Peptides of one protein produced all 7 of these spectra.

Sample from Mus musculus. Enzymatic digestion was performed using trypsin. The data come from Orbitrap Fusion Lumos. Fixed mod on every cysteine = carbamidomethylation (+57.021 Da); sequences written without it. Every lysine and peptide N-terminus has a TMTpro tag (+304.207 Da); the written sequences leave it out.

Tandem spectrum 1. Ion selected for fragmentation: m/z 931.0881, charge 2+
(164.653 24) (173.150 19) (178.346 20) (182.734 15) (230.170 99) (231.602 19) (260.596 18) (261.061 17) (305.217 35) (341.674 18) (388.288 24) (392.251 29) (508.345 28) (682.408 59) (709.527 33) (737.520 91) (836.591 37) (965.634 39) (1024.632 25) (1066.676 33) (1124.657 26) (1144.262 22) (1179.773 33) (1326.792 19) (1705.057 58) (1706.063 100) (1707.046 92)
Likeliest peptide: KVETISSGK
Certainty: 0.99
Labelled peaks: intact tag 305.217; y2 508.345; y4 682.408; a1 709.527; b1 737.520; b2 836.591; b3 965.634; b4 1066.676; y8 1124.657; b5 1179.773

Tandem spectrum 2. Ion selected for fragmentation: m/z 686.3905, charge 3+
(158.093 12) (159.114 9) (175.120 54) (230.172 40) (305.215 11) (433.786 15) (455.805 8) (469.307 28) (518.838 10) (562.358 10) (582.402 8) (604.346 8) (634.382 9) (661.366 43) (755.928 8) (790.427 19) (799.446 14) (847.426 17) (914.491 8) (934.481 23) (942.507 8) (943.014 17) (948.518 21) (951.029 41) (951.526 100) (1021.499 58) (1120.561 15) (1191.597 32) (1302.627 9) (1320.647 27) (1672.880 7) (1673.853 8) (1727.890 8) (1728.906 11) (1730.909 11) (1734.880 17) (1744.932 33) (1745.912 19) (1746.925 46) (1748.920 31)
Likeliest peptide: KEAVSSGEGGSVSVR
Certainty: 0.99
Labelled peaks: y1-NH3 158.093; y1 175.120; intact tag 305.215; b2++ 433.786; b3++ 469.307; b4++ 518.838; b5++ 562.358; y6 604.346; b7++ 634.382; y7 661.366; b10++ 755.928; b11-H2O++ 790.427; b11++ 799.446; y9 847.426; y11 1021.499; y12 1120.561; y13 1191.597; y14-H2O 1302.627; y14 1320.647

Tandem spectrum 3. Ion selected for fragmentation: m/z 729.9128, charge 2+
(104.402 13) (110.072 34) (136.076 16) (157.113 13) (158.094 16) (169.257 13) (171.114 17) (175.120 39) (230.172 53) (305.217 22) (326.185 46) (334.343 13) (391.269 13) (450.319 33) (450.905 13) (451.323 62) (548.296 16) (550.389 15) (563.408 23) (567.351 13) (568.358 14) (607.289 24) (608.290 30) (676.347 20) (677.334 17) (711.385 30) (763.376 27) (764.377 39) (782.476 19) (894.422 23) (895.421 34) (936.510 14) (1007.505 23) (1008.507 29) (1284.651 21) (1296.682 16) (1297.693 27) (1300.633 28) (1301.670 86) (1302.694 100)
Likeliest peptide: NEESMLK
Certainty: 0.95
Labelled peaks: intact tag 305.217; a1 391.269; y1 451.323; b2 548.296; b3 677.334; b4 764.377; y4 782.476; b5 895.421; b6 1008.507

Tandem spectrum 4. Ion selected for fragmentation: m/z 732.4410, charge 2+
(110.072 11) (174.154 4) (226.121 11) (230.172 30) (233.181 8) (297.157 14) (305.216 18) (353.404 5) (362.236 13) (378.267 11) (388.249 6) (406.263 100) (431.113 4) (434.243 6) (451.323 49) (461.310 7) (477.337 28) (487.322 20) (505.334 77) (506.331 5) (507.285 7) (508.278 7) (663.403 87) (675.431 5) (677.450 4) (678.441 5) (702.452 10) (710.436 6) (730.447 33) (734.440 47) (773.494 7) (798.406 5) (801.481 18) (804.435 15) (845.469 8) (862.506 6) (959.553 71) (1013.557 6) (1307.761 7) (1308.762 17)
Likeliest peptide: TVPQAPDK
Certainty: 0.99
Labelled peaks: PQ internal 226.121; PQA internal 297.157; intact tag 305.216; a1 378.267; b1 406.263; y1 451.323; a2 477.337; b2-H2O 487.322; b2 505.334; y3 663.403; a4 702.452; b4 730.447; y4 734.440; b5 801.481; y5-NH3 845.469; y5 862.506; y6 959.553; b7 1013.557

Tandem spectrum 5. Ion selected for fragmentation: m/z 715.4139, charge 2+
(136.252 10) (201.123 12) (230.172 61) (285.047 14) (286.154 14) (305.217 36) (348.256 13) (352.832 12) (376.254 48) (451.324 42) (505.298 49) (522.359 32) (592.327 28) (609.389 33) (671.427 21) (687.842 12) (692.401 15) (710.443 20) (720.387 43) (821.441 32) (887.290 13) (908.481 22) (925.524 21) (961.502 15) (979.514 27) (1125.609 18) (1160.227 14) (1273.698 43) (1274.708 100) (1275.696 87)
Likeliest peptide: AESQTSAK
Certainty: 0.99
Labelled peaks: intact tag 305.217; a1 348.256; b1 376.254; y1 451.324; b2 505.298; y2 522.359; b3 592.327; y3 609.389; y4 710.443; b4 720.387; b5 821.441; b6 908.481; y6 925.524; b7-H2O 961.502; b7 979.514

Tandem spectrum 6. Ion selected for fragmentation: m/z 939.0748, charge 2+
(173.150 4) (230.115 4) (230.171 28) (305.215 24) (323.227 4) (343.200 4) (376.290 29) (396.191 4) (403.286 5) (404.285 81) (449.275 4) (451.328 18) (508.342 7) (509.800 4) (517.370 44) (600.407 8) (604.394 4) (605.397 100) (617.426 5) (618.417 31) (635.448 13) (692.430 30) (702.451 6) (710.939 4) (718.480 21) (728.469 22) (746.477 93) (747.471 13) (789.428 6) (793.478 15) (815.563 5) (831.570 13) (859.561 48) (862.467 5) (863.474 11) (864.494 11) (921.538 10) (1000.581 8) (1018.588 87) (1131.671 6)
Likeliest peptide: VITQIPGATSPGK
Certainty: 0.99
Labelled peaks: TQ internal 230.115; intact tag 305.215; ITQ internal 343.200; a1 376.290; b1 404.285; y2 508.342; y8++ 509.800; b2 517.370; b3-H2O 600.407; y3 605.397; b3 618.417; y4 692.430; a4 718.480; b4-H2O 728.469; b4 746.477; y5 793.478; a5 831.570; b5 859.561; y7 921.538; y8-H2O 1000.581; y8 1018.588; y9 1131.671

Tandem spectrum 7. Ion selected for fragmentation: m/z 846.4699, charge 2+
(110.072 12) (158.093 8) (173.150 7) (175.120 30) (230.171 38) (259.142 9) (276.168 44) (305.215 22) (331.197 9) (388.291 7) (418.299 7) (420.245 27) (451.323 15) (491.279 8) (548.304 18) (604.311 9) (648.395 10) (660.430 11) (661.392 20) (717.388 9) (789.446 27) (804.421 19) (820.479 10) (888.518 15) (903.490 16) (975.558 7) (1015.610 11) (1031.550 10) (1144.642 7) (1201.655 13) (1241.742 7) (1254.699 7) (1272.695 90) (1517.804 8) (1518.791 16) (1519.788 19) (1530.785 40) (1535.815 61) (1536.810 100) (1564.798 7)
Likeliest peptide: DAGLQVSLGAAETR
Certainty: 0.99
Labelled peaks: y1-NH3 158.093; y1 175.120; y2-NH3 259.142; y2 276.168; intact tag 305.215; b1 420.245; b2 491.279; b3 548.304; y6 604.311; b4 661.392; y7 717.388; b5 789.446; y8 804.421; b6 888.518; y9 903.490; b7 975.558; y10 1031.550; y11 1144.642; y12 1201.655; y13-H2O 1254.699; y13 1272.695; b13 1517.804

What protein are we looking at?
G protein-regulated inducer of neurite outgrowth 1 (Gprin1, Q3UNH4).

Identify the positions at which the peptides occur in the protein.
NEESMLK (129-135), KVETISSGK (193-201), KEAVSSGEGGSVSVR (311-325), VITQIPGATSPGK (567-579), AESQTSAK (626-633), TVPQAPDK (634-641), DAGLQVSLGAAETR (774-787).

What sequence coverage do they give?
Together they cover 74 out of 932 residues (8%).